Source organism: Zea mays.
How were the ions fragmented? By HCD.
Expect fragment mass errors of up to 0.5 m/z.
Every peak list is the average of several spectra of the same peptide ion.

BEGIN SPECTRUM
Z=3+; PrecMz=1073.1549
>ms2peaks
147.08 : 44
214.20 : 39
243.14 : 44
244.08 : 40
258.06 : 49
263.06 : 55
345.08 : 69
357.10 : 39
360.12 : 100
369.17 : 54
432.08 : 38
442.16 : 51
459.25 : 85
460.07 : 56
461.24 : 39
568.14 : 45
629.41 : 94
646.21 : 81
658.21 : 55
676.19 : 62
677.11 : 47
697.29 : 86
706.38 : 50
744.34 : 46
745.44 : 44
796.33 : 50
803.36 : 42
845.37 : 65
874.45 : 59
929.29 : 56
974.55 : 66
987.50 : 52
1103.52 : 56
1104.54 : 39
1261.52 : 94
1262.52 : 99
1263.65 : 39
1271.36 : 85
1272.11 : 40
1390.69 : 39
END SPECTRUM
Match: SEQSDEPGVDAQ(deam)EVLNQESAEETDGLVNVK (tentative, 45%) or SEQSDEPGVDAQEVLN(deam)QESAEETDGLVNVK (doubtful, 30%) or SEQSDEPGVDAQEVLNQ(deam)ESAEETDGLVNVK (doubtful, 20%)
Localization is not certain.
Identified fragments, taking the likeliest candidate: 147.08 y1, 345.08 b3, 360.12 y3, 432.08 b4, 459.25 y4, 629.41 y6, 658.21 b6-18, 676.19 b6, 744.34 y7, 845.37 y8, 929.29 b9, 974.55 y9, 987.50 y18^2, 1103.52 y10, 1104.54 y10 M+1, 1261.52 y12, 1271.36 y24^2, 1390.69 y13